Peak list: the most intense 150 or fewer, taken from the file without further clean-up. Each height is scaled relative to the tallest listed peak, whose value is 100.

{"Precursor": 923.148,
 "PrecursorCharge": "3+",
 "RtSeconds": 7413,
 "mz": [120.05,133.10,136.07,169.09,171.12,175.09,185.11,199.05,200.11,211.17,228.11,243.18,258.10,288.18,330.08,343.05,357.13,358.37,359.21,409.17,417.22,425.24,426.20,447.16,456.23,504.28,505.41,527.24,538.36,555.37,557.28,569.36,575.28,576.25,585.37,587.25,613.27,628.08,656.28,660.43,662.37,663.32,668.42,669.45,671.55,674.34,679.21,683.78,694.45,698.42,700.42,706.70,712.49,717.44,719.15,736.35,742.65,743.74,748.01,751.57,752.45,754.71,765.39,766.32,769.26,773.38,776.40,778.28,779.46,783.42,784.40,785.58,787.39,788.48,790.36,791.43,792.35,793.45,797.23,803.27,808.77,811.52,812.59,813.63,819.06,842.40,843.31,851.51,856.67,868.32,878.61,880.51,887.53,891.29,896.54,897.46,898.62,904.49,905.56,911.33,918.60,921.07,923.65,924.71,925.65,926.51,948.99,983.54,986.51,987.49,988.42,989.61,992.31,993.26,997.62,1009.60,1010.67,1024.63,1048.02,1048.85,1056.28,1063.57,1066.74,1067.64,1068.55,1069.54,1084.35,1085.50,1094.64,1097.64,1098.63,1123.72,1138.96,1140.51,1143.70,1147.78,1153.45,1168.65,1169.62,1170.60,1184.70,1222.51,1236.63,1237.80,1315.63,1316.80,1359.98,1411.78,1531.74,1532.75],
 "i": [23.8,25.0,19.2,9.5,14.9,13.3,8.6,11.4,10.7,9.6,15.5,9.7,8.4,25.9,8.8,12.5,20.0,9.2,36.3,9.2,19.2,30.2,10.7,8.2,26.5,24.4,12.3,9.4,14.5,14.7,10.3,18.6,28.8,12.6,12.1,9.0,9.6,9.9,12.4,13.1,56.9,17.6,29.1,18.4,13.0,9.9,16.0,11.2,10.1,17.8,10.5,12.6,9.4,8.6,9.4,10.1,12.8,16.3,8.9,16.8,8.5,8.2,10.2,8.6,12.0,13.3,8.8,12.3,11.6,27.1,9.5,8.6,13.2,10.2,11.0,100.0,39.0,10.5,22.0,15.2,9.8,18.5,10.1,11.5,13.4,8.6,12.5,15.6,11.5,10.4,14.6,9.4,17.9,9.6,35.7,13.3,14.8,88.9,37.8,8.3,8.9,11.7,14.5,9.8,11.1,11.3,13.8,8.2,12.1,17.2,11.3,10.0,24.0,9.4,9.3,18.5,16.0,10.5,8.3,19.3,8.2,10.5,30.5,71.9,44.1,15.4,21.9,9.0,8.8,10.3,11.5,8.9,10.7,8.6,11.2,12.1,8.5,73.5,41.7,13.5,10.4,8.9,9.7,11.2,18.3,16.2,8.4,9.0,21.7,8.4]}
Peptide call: VVC(cam)PVIDIINLDTFTYIESASELR
Match confidence: near certain
PTMs: carbamidomethylation on C3; Calculated monoisotopic mass: 2766.4150 Da; Matched intensity: 43%; Bonds covered: 19 of 23; Protein: Polypeptide N-acetylgalactosaminyltransferase 14 (GALNT14, Q96FL9); Residues: 223-246; Protein's organism: Homo sapiens; Order taken from the database: V1-C3, N10-L11, D12-T13
Fragment ions: 120.05 is imm(F), 136.07 is imm(Y), 175.09 is y_1, 288.18 is y_2, 359.21 is b_3, 417.22 is y_3, 456.23 is b_4, 504.28 is y_4, 555.37 is b_5, 557.28 is y_5-H2O, 575.28 is y_5, 576.25 is y_5 13C, 662.37 is y_6, 663.32 is y_6 13C, 668.42 is b_6, 765.39 is b_7-H2O, 773.38 is y_7-H2O, 783.42 is b_7, 784.40 is b_7 13C, 791.43 is y_7, 792.35 is y_7 13C, 896.54 is b_8, 897.46 is b_8 13C, 904.49 is y_8, 905.56 is y_8 13C, 1009.60 is b_9, 1067.64 is y_9, 1068.55 is y_9 13C, 1123.72 is b_10 or b_20-H2O^2, 1168.65 is y_10, 1169.62 is y_10 13C, 1236.63 is b_11, 1315.63 is y_11, 1316.80 is y_11 13C, 1531.74 is y_13, 1532.75 is y_13 13C

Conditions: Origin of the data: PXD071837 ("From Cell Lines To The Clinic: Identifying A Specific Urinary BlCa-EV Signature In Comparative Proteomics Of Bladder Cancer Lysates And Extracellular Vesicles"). Taxonomy: Homo sapiens. The peptides result from digestion with trypsin. Measured on Orbitrap Eclipse (HCD). Fragment tolerance: 0.5 m/z.